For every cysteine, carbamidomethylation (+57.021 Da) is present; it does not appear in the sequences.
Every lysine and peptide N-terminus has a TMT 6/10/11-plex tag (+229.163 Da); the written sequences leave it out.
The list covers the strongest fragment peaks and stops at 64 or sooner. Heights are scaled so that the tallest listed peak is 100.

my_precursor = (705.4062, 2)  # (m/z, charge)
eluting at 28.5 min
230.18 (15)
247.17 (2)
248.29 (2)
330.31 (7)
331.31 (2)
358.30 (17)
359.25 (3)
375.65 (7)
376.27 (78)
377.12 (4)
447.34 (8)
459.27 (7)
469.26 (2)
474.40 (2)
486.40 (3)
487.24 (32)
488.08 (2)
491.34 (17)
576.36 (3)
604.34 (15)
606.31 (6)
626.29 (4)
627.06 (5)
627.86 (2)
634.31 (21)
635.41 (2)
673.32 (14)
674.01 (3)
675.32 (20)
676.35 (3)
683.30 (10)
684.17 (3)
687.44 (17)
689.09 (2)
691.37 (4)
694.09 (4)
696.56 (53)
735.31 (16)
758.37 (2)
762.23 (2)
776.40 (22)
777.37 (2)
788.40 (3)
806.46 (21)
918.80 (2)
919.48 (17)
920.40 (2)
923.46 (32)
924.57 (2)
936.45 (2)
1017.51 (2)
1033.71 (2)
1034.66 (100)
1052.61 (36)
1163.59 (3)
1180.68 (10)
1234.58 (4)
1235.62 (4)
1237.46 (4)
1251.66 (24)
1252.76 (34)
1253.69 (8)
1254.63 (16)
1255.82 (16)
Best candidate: QEFTAIDK
Posterior probability: 99%
Other candidates: none close
Mods: only the fixed ones | Chemical formula: C58[13C]8H106N12[15N]2O19 | Calculated mass: 1408.7968 Da | Error: +0.8 ppm | Share of listed intensity explained: 69% | From protein: Arf-GAP with dual PH domain-containing protein 2 (Adap2, Q8R2V5) | Protein positions: 120-127 | Taxon: Mus musculus | Order taken from the database: none
Fragment annotation:
376.27,y(1) +K
491.34,y(2) +D
604.34,y(3) +I
675.32,y(4) +A
776.40,y(5) +T
923.46,y(6) +F
1052.61,y(7) +E
487.24,b(2) +QE
634.31,b(3) +F
735.31,b(4) +T
806.46,b(5) +A
919.48,b(6) +I
1034.66,b(7) +D
469.26,b(2)-H2O
788.40,b(5)-H2O
1017.51,b(7)-NH3
330.31,a(1)
459.27,a(2)
606.31,a(3)
358.30,b(1) or y(1)-H2O
696.56,precursor-H2O²⁺
377.12,y(1) isotope
488.08,b(2) isotope
635.41,b(3) isotope
676.35,y(4) isotope
777.37,y(5) isotope
920.40,b(6) isotope
924.57,y(6) isotope

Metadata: Taxon: Mus musculus. Liver proteomes from male and female mice of 58 Collaborative Cross inbred strains were profiled to study genetic and sex regulation of protein abundance and map protein QTLs. Samples were multiplexed in twelve TMT11plex sets with a pooled reference channel, each fractionated before LC-MS/MS. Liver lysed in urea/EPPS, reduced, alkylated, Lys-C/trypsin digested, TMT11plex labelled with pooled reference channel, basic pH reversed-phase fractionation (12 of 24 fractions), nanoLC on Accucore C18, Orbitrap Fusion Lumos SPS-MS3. The enzyme used for digestion was trypsin. Data were collected with CID fragmentation on Orbitrap Fusion Lumos. The fragment scans are low resolution (about ±0.5 m/z).